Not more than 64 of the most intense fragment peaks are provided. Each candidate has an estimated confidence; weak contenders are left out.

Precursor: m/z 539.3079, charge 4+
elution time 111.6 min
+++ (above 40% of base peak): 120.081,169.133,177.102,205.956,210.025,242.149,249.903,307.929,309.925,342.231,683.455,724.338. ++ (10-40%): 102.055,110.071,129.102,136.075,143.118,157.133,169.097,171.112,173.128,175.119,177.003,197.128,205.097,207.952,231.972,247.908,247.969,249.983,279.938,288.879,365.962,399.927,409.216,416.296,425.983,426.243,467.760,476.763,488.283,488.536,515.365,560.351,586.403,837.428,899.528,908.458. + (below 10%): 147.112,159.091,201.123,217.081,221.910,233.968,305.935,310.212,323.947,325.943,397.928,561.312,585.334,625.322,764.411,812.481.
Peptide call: GFPVLLHYQTVSEPAVIKR 99%
Mods: none
Chemical formula: C101H160N26O26
Theoretical neutral mass: 2153.1997 Da
Precursor mass error: +1.3 ppm
Explained intensity: 37%
Protein: HBS1-like protein (HBS1L, Q9Y450)
Protein positions: 597-615
Order taken from the database: G1-F2, P3-V4, H7-V11, S12-E13, I17-K18
Interpreted peaks:
y1: 175.12
y3: 416.30
y4: 515.37
y5: 586.40
y6: 683.46
y6^2: 342.23
y8: 899.53
y13^2: 764.41
y15^3: 585.33
y17^4: 488.28
b2: 205.10
a2: 177.10
internal-PVL: 310.21
internal-PVLLH: 560.35
Imm-E: 102.06
Imm-H: 110.07
Imm-F: 120.08
Imm-Y: 136.08
y17^4 iso1: 488.54

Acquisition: The sample derives from Homo sapiens. Conditions of this sample: strain: primary erythroid progenitor (CFU-E) cells; material: whole cell lysate; clinical group: healthy donor; treatment: unstimulated, growth factor deprived; method: label-free LC-MS/MS, Q Exactive. Digested with trypsin. Fragmentation was done with HCD.